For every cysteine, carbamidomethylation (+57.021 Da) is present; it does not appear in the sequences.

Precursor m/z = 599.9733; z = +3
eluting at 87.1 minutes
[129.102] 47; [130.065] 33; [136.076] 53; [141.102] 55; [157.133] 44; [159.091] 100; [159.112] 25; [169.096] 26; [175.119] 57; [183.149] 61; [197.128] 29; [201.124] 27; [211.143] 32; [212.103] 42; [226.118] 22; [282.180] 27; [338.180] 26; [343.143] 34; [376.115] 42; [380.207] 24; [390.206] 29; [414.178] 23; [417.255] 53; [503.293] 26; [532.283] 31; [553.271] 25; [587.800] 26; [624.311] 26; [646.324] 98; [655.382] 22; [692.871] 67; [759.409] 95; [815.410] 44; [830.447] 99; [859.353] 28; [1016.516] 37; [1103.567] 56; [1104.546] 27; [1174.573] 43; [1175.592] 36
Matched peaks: 175.12: y1 +R, 417.26: y4 +GGK, 532.28: y5 +D, 646.32: y6 +N, 759.41: y7 +L, 380.21: y7++, 830.45: y8 +A, 1016.52: y9 +W, 1103.57: y10 +S, 587.80: y11++ +A, 692.87: y13++ +PI, 815.41: y16++ +GGM, 169.10: b2 +AP, 226.12: b3 +G, 414.18: b5 +GM, 624.31: b7 +PI, 141.10: a2, 183.15: PI-CO internal, 211.14: PI internal, 212.10: PGG internal, 282.18: PIA internal, 343.14: PGGM internal, 159.09: imm(W)
Call: APGGMPIASWALNDGGKR
Probability: 0.99
Other possibilities: none
Modifications: none
Formula: C78H124N24O23S
Monoisotopic mass: 1796.8992 Da
Mass error: -0.6 ppm
Backbone bonds with an ion: 12 of 17
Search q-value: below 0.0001
From protein: Monooxygenase (BATR1942_16955, A0ABM5M2J2)
Protein positions: 109-126
Residues whose order the peaks leave open: A1-P2, G4-M5, P6-I7, G15-K17

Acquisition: The sample was prepared from Bacillus atrophaeus ATCC 9372. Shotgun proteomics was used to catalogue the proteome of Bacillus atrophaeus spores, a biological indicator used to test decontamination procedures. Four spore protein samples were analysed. Sample details: strain: ATCC 9372; material: spores; extract: SDS-PAGE single band, trypsin digest. Protein digestion was performed with trypsin. Recorded on Q Exactive HF.